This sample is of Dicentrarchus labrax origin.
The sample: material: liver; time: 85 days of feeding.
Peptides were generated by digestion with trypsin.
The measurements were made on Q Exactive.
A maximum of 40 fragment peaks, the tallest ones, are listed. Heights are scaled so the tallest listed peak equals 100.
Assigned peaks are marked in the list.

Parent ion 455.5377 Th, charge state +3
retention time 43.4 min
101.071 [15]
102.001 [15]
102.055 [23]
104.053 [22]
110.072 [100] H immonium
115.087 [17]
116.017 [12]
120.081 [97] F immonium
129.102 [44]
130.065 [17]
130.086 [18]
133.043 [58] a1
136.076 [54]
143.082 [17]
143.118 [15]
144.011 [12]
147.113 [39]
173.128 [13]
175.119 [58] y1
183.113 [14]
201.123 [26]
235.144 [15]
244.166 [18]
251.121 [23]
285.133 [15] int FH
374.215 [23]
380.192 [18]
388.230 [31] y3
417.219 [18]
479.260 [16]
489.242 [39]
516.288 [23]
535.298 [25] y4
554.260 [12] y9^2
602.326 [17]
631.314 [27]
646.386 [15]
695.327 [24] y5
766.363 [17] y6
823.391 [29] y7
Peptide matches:
1. C(+57.02)PFHGAC(+57.02)FNVR - 0.99
Modified residues: carbamidomethylation on C1 and carbamidomethylation on C7; Monoisotopic mass: 1363.5914 Da; Matched intensity: 43%; Bonds covered: 7 of 10; Protein match: Apoptosis inducing factor mitochondria associated 4 (aifm4, A0A8C4E667); Measured neutral mass: 1363.591 Da; Stretches of unproven order: C1-P2, F3-H4, N9-V10